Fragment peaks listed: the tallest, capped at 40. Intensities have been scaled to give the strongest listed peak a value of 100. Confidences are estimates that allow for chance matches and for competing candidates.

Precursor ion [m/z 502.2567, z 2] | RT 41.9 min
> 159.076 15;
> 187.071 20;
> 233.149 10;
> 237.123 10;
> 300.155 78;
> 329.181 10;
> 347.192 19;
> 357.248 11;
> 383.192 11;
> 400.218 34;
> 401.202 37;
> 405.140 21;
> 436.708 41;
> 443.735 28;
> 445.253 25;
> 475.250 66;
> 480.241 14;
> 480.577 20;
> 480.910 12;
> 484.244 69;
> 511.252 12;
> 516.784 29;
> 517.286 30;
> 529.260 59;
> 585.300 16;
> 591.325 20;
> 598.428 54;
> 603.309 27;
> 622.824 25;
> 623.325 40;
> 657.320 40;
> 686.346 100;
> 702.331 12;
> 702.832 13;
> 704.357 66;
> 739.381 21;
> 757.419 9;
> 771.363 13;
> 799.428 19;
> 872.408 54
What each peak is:
y2+: 233.15
y3+: 347.19
y4+: 475.25
y5+: 603.31
y6+: 704.36
b2+: 187.07
b3+: 300.16
b4+: 401.20
b5+: 529.26
b6+: 657.32
b7+: 771.36
b8+: 872.41
y3-H2O+: 329.18
y5-H2O+: 585.30
y6-H2O+: 686.35
y7-H2O+: 799.43
b4-H2O+: 383.19
b5-H2O+: 511.25
a2+: 159.08
Peptide candidates:
* DAITQQNTI (confidence 0.99)
Monoisotopic mass: 1002.4982 Da; Error: +0.7 ppm; Intensity explained: 56%; Bonds covered: 7 of 8; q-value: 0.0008; Protein: PRKC apoptosis WT1 regulator protein (PAWR, Q96IZ0); Location: 191-199; Order not shown by the fragments: D1-A2

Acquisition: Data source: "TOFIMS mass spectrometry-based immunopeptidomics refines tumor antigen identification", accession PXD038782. Sample species: Homo sapiens. Experimental condition: extract: HLA ligand immunoaffinity purification; method: Orbitrap Fusion Lumos DDA. No enzymatic digestion preceded the measurement of these peptides. Fragmentation = CID.